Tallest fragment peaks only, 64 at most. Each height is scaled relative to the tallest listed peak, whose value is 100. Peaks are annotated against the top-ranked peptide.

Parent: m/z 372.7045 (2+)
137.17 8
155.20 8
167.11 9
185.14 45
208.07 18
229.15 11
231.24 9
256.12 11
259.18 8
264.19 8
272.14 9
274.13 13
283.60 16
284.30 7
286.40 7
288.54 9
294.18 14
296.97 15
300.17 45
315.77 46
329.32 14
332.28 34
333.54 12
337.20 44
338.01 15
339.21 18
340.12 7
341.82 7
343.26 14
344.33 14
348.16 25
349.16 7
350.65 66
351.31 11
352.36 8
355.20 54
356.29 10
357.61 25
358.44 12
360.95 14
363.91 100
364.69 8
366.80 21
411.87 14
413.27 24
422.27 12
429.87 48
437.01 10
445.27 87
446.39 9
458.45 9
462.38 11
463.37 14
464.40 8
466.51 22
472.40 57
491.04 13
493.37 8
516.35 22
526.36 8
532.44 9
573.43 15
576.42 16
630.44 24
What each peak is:
  185.14 y1 +R(+10)
  332.28 y2 +F
  445.27 y3 +L
  516.35 y4 +A
  573.43 y5 +G
  630.44 y6 +G
  315.77 y6++
  344.33 y7++ +G
  229.15 b4
  300.17 b5 +A
  413.27 b6 +L
  167.11 y1-H2O
  363.91 p-H2O++
  446.39 y3 isotope
Best candidate: GGGGALFR(+10)
Assignment confidence: confident, 99%
Precursor error: -1.3 ppm
Share of listed intensity explained: 38%
Bonds covered: 7 of 7
Protein: Ribose-5-phosphate isomerase A (rpiA, P66694)
Location: 99-106
Taxon: Staphylococcus aureus
Neutral mass: 743.394 Da

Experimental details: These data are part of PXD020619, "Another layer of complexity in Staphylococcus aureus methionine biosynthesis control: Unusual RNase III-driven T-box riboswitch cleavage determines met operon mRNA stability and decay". Sample source (organism): Staphylococcus aureus subsp. aureus str. Newman. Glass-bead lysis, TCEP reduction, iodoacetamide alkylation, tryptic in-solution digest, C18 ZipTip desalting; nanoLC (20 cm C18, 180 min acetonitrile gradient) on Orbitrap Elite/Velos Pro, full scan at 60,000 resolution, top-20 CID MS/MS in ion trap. enzyme=trypsin. Frag. method: CID. MS2 resolution: low (0.5 m/z tolerance).